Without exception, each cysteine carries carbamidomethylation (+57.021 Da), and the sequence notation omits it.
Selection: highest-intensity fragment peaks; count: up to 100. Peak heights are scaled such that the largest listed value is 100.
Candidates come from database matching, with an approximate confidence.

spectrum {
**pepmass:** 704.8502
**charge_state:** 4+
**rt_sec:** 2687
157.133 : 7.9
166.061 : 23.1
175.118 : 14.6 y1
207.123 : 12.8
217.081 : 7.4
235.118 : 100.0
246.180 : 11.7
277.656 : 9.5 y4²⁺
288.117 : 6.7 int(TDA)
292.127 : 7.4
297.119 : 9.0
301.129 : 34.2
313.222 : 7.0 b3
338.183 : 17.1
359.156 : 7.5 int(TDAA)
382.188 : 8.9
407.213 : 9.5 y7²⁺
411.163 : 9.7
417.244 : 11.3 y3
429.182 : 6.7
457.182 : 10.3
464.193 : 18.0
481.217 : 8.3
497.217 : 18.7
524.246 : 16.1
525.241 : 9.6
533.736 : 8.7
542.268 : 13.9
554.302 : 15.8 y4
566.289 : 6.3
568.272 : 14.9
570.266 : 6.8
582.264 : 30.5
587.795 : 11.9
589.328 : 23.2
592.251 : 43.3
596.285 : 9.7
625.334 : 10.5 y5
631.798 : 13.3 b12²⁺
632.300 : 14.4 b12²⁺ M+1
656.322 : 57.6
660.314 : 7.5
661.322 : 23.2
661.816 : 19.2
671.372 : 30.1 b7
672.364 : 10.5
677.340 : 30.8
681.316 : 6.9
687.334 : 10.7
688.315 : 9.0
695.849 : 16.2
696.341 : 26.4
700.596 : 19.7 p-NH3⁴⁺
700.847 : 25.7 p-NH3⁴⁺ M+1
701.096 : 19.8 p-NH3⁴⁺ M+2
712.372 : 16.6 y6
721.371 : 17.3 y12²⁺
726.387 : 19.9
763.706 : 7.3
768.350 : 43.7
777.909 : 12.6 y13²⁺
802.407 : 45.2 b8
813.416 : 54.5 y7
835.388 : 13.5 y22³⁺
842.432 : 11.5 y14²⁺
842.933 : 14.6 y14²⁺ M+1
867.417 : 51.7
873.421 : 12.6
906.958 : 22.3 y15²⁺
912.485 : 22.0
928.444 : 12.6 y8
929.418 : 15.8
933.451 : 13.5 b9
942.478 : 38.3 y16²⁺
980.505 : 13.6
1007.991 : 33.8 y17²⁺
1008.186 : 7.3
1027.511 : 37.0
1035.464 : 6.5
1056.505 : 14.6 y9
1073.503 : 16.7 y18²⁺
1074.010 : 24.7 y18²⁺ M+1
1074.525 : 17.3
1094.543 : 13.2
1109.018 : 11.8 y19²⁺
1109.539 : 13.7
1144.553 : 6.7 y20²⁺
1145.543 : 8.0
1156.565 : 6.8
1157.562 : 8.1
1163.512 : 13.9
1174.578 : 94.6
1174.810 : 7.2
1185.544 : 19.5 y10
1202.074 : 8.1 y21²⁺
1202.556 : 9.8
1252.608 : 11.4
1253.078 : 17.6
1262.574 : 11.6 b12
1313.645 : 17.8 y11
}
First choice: KAITDAAMMAEELKKEQDTSAHLER
Probability correct: 99%
PTMs: none; Formula: C117H198N34O42S2; Mass error: -4.5 ppm; Matched intensity: 36%; Cleavages seen: 21 of 24; Precursor neutral mass: 2815.372 Da; Residues the ladder does not order: K1-I3, L23-E24

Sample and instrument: The specimen is from Mus musculus. Conditions of this sample: material: tibialis anterior muscle (pooled); extract: diGly (K-ε-GG) ubiquitin remnant peptide enrichment. Cleavage enzyme: trypsin. Tandem mass spectra were obtained on Orbitrap Fusion Lumos by means of HCD fragmentation.